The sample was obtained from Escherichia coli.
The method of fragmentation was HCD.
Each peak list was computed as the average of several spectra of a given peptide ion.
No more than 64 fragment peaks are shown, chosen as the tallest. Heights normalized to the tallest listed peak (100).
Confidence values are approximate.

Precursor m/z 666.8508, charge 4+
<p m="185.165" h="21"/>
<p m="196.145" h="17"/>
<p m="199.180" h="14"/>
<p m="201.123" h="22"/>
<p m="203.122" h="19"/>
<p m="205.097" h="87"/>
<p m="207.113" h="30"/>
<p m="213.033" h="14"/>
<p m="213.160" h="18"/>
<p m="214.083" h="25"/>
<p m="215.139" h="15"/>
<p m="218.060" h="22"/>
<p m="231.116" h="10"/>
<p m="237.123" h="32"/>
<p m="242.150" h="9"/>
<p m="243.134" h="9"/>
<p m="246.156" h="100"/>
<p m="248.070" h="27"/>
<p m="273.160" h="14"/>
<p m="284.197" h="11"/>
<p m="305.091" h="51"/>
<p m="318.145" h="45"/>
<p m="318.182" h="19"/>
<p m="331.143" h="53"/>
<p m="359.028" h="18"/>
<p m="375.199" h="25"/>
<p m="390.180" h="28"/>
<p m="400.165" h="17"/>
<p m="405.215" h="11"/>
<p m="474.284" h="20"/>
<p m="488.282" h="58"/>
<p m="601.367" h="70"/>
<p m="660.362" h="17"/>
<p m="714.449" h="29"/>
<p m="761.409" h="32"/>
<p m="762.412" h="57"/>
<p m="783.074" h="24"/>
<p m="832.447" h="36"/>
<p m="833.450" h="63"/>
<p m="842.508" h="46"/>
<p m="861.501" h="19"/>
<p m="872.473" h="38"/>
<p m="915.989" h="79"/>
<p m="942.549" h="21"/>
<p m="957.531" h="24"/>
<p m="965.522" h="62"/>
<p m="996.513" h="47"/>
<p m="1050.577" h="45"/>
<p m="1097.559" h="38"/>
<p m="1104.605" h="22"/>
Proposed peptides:
1) FGLSC(cam)GLVSPEREKFDQLLLEAR (0.99)
Monoisotopic mass: 2663.3741 Da
Intensity explained: 61%
Annotated peaks:
<p m="185.165" h="21"/> "internal LV-CO"
<p m="196.145" h="17"/> "?"
<p m="199.180" h="14"/> "?"
<p m="201.123" h="22"/> "internal LS"
<p m="203.122" h="19"/> "?"
<p m="205.097" h="87"/> "b2"
<p m="207.113" h="30"/> "?"
<p m="213.033" h="14"/> "?"
<p m="213.160" h="18"/> "internal LV"
<p m="214.083" h="25"/> "?"
<p m="215.139" h="15"/> "internal LE-CO"
<p m="218.060" h="22"/> "internal C(cam)G"
<p m="231.116" h="10"/> "?"
<p m="237.123" h="32"/> "?"
<p m="242.150" h="9"/> "internal QL"
<p m="243.134" h="9"/> "internal LE"
<p m="246.156" h="100"/> "y2"
<p m="248.070" h="27"/> "internal SC(cam)"
<p m="273.160" h="14"/> "?"
<p m="284.197" h="11"/> "?"
<p m="305.091" h="51"/> "internal SC(cam)G"
<p m="318.145" h="45"/> "?"
<p m="318.182" h="19"/> "b3"
<p m="331.143" h="53"/> "internal C(cam)GL"
<p m="359.028" h="18"/> "?"
<p m="375.199" h="25"/> "y3"
<p m="390.180" h="28"/> "?"
<p m="400.165" h="17"/> "?"
<p m="405.215" h="11"/> "b4"
<p m="474.284" h="20"/> "?"
<p m="488.282" h="58"/> "y4"
<p m="601.367" h="70"/> "y5"
<p m="660.362" h="17"/> "?"
<p m="714.449" h="29"/> "y6"
<p m="761.409" h="32"/> "?"
<p m="762.412" h="57"/> "?"
<p m="783.074" h="24"/> "y20+++"
<p m="832.447" h="36"/> "?"
<p m="833.450" h="63"/> "?"
<p m="842.508" h="46"/> "y7"
<p m="861.501" h="19"/> "?"
<p m="872.473" h="38"/> "y14++"
<p m="915.989" h="79"/> "y15++"
<p m="942.549" h="21"/> "?"
<p m="957.531" h="24"/> "y8"
<p m="965.522" h="62"/> "y16++"
<p m="996.513" h="47"/> "?"
<p m="1050.577" h="45"/> "y18++"
<p m="1097.559" h="38"/> "?"
<p m="1104.605" h="22"/> "y9"